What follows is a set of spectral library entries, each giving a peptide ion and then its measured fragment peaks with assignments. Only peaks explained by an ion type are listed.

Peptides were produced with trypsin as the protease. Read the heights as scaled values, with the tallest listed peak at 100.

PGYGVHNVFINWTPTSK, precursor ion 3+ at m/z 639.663
[86.10, 97%] "L/I immonium", [110.07, 100%] "H immonium", [120.08, 25%] "F immonium", [129.10, 43%] "y1-H2O", [147.11, 25%] "y1", [159.09, 44%] "y3-H2O^2", [216.13, 24%] "y2-H2O", [228.13, 22%] "IN internal", [234.15, 24%] "y2", [306.15, 26%] "b6^2",
[318.15, 32%] "b3", [335.20, 25%] "y3", [354.17, 25%] "b7-H2O^2", [363.17, 52%] "b7^2", [375.16, 27%] "b4", [414.24, 24%] "y4-H2O", [432.25, 62%] "y4", [446.25, 43%] "a5", [474.24, 31%] "b5", [725.34, 27%] "b7"
Probability: 99%